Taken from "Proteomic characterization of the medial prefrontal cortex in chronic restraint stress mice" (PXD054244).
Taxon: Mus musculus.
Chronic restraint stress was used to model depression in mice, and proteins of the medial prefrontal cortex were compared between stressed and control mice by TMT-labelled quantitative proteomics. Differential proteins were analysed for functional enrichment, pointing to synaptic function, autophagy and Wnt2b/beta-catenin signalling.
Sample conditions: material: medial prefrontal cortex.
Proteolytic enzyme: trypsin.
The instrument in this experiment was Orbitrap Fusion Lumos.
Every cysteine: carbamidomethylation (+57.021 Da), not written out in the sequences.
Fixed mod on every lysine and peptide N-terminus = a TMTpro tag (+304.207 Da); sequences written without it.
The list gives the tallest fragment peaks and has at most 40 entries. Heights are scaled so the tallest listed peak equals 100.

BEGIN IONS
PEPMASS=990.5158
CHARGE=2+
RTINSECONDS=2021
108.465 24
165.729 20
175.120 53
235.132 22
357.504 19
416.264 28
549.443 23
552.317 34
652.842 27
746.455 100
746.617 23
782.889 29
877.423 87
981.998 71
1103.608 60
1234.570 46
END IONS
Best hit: RIGDELDSNMELQR - fairly confident
Mods: only the fixed ones | Calculated mass: 1979.0067 Da | Mass error: +5.2 ppm | Share of listed intensity explained: 75% | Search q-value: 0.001 | Species: Mus musculus | Residues whose order the peaks leave open: R1-D4, E5-D7, S8-N9, M10-E11, L12-Q13
Annotated peaks:
ion	m/z
b4	746.455
y7	877.423
p-NH3^2+	981.998
b7	1103.608
y1	175.120
y10	1234.570
b11^2+	782.889
y3	416.264
b9^2+	652.842